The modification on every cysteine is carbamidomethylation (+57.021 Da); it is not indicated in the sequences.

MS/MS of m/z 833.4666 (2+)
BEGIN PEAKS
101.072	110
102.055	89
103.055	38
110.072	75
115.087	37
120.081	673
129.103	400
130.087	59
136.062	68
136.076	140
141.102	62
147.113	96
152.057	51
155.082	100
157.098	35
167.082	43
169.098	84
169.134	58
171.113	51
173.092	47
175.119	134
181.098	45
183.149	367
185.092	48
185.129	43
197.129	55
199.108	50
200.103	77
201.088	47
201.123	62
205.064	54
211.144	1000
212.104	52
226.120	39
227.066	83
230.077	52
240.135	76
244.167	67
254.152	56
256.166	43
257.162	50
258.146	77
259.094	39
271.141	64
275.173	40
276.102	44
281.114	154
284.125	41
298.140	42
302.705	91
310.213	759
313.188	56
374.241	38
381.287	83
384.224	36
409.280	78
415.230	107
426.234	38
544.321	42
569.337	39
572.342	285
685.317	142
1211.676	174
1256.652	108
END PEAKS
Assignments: y1 (147.113), y2 (275.173), y3 (374.241), y5 (572.342), y12 (1256.652), b2 (211.144), b3 (310.213), b4 (409.280), y1-H2O (129.103), y1-NH3 (130.087), y2-H2O (257.162), y2-NH3 (258.146), a2 (183.149), a4 (381.287), int. VPG (254.152), int. PTVQ (426.234), imm(Q) (101.072)
Matches:
1) PLVVPGVTTNDPTVQK with an M+1 precursor [0.85]
Modified residues: none
Molecular formula: C74H125N19O24
Theoretical neutral mass: 1663.9145 Da
Matched intensity: 49%
Measured neutral mass: 1664.919 Da (M+1 peak)

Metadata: The sample was sourced from Neurospora crassa. The peptides come from proteins digested with trypsin. The measurements were made on Q Exactive.